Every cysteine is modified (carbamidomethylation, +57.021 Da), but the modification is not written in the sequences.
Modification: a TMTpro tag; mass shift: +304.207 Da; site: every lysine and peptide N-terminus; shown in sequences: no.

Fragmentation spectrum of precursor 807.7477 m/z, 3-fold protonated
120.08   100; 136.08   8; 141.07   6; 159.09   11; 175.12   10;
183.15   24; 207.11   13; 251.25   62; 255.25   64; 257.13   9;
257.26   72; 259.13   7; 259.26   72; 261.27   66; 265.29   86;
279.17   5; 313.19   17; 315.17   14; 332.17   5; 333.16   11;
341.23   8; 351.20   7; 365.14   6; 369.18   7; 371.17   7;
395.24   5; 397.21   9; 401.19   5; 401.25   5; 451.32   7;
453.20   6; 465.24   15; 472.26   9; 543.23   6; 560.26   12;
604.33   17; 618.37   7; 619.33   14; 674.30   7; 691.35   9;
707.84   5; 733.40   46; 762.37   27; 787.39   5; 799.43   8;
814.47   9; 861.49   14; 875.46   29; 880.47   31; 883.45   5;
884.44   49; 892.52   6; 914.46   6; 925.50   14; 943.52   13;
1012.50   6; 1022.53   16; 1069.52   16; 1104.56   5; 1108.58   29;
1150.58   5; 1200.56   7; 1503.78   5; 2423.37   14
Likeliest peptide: LAEDFLDIMGQPINPQCR
Probability correct: 0.99
Mods: only the fixed ones; Calculated mass: 2420.2153 Da; Mass error: +2.5 ppm; Matched intensity: 30%; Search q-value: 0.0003; Precursor neutral mass: 2420.221 Da; Termini: one end was not made by the enzyme; Residues the ladder does not order: L1-E3, L6-D7, P15-C17
Fragment assignments: Imm-F 120.08 | y7 884.44 | b4 733.40 | b5 880.47 | b7 1108.58 | y13-H2O(2+) 762.37 | y9 1069.52 | y4 560.26 | y1 175.12 | y5 674.30 | b3 618.37 | y10 1200.56 | y8 1012.50 | y4-NH3 543.23 | y6 787.39

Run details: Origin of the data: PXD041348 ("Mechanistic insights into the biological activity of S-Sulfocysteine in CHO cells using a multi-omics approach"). Material from Cricetulus griseus was analysed. Sample details: run type: fraction series; strain: CHO-K1 GS; material: cells; extract: tryptic peptides, high pH reversed-phase fraction; fraction: fraction 3. Proteolysis was carried out with trypsin. Mass spectrometer used: timsTOF Pro.